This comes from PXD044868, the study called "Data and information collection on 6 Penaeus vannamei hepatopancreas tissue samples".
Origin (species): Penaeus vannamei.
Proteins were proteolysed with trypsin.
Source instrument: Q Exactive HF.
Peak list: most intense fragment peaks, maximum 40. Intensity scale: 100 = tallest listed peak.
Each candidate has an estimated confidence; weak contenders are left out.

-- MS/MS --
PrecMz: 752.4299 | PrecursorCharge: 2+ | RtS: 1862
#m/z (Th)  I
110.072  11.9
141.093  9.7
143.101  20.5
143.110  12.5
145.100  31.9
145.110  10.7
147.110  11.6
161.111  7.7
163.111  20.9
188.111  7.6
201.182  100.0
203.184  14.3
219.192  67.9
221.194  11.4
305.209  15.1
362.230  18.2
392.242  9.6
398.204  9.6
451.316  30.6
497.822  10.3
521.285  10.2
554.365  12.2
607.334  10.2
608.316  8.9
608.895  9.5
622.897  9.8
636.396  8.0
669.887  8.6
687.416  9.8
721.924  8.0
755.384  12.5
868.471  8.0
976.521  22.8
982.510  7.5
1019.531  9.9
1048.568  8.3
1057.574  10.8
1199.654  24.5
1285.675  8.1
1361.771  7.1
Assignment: (itraq8)-SESFINAK(itraq8)
Posterior probability: 0.90
Other contenders: nothing close
PTMs: an iTRAQ 8-plex tag on the N-terminus and an iTRAQ 8-plex tag on K8 | Monoisotopic mass: 1502.8554 Da | Mass error: -6.8 ppm | Intensity explained: 17% | Bond coverage: 7 of 7 | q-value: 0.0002 | Observed mass: 1502.845 Da | Order not fixed by the main ion series: none
Fragment assignments:
- 451.316: y1
- 305.209: tag ion
- 755.384: b4
- 521.285: b2
- 392.242: b1
- 608.316: b3
- 868.471: b5
- 636.396: y3
- 982.510: b6